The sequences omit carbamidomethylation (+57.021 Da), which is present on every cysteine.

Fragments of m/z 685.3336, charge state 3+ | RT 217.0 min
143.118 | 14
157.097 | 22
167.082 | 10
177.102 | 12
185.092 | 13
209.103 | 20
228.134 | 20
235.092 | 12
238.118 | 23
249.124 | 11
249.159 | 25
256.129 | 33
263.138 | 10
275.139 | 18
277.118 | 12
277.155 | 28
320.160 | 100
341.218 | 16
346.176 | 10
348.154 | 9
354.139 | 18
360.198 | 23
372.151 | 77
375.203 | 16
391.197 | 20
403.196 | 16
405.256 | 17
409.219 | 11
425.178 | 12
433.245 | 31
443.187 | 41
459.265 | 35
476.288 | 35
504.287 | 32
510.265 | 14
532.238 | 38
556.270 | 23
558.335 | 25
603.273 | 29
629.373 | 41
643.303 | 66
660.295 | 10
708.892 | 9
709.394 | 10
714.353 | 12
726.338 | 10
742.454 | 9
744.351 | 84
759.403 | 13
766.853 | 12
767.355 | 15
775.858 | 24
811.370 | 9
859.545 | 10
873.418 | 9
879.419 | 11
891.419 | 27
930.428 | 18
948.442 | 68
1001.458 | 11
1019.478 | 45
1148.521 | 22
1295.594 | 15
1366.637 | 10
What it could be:
  GVYLAPSAFEAGFTSLAHSE, confident
Elemental formula: C94H136N22O30; Monoisotopic mass: 2052.9793 Da; Explained intensity: 72%; Bonds covered: 16 of 19; Measured neutral mass: 2052.979 Da; Residues whose order the peaks leave open: G1-V2, P6-S7, S19-E20
Identified fragments:
157.097,b2+
167.082,internal PS-H2O
185.092,internal PS
209.103,internal AH
235.092,y2+
238.118,internal APS-H2O
249.124,internal FT
249.159,internal YL-CO
256.129,internal APS
263.138,internal VY
277.118,internal FE
277.155,internal YL
320.160,b3+
348.154,internal AFE
354.139,y3-H2O+
372.151,y3+
403.196,internal PSAF
409.219,internal SLAH
425.178,y4-H2O+
433.245,b4+
443.187,y4+
532.238,internal PSAFE
556.270,y5+
603.273,internal PSAFEA
643.303,y6+
726.338,y7-H2O+
744.351,y7+
759.403,b8+
766.853,y15-H2O++
767.355,y15-H2O++ 13C
775.858,y15++
811.370,y16++
891.419,y8+
930.428,y9-H2O+
948.442,y9+
1001.458,y10-H2O+
1019.478,y10+
1148.521,y11+
1295.594,y12+
1366.637,y13+

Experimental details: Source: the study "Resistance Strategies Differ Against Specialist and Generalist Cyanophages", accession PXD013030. Conditions of this sample: organism: Synechococcus; treatment: cyanophage infection. The peptides come from proteins digested with trypsin. Fragmentation by HCD; spectra measured on Q Exactive.